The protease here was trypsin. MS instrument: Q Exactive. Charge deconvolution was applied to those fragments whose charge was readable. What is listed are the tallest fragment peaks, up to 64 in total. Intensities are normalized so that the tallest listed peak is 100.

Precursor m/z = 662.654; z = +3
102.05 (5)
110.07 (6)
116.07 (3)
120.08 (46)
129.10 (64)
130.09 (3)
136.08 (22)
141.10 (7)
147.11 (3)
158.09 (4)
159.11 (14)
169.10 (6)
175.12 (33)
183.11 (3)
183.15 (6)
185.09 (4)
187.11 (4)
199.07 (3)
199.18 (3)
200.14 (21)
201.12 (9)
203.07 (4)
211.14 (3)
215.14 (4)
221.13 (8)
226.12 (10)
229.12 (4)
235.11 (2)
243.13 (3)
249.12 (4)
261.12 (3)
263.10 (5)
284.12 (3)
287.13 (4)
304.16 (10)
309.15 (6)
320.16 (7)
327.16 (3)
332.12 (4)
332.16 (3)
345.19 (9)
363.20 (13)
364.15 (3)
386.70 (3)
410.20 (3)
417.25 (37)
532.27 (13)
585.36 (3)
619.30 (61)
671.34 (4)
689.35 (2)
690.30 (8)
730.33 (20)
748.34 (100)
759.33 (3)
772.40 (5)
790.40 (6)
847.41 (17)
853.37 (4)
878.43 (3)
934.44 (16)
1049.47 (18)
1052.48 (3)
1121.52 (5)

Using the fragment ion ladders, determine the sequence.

Given a precursor m/z of 662.654 and a charge of 3+, the neutral mass equals 1984.940 Da.

y ladder as read from the C-terminus, with water plus a proton (19.018) as the base:
y1 175.12: +156.10 = R
y2 304.16: +129.04 = E
y3 417.25: +113.09 = L/I
y4 532.27: +115.02 = D
y5 619.30: +87.03 = S
y6 748.34: +129.04 = E
y7 847.41: +99.07 = V
y8 934.44: +87.03 = S
y9 1049.47: +115.03 = D
Beyond the last y ion, up to the whole peptide (MH+): 936.48 = unidentified residues

b series, read from the N-terminus, starting from a proton (1.007):
b2 200.14: +199.13 = maybe A + K; order not shown
b3 363.20: +163.06 = Y
b? 689.35: +326.15 = unidentified residues
b? 790.40: +101.05 = T

b 790.40 plus y 1049.47 differs from the neutral mass plus two protons by 147.08 = F

Partial sequence: {199.13}Y{326.15}TFDSVESDLER. L is written for L/I.

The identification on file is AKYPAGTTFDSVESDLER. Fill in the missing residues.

- AK: calculated 199.132, observed 199.13
- PAGT: calculated 326.159, observed 326.15
The peptide's calculated mass is 1984.938 Da.

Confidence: 99%
Peak annotations: 175.12 y1 +R, 304.16 y2 +E, 417.25 y3 +L, 532.27 y4 +D, 619.30 y5 +S, 748.34 y6 +E, 847.41 y7 +V, 934.44 y8 +S, 1049.47 y9 +D, 200.14 b2 +AK, 363.20 b3 +Y, 689.35 b7, 790.40 b8 +T, 158.09 y1-NH3, 287.13 y2-NH3, 730.33 y6-H2O, 183.11 b2-NH3, 345.19 b3-H2O, 671.34 b7-H2O, 772.40 b8-H2O, 386.70 b8-H2O(2+), 1121.52 b11-H2O, 141.10 PA-CO internal, 159.11 SV-CO internal, 169.10 PA internal, 187.11 SV internal, 201.12 VE-CO internal, 203.07 DS internal, 215.14 LE-CO internal, 221.13 TF-CO internal, 226.12 PAG internal, 229.12 VE internal, 235.11 FD-CO internal, 243.13 LE internal, 249.12 TF internal, 261.12 YP internal, 263.10 FD internal, 327.16 PAGT internal, 332.16 YPA internal, 364.15 TFD internal, 102.05 immonium E, 120.08 immonium F, 136.08 immonium Y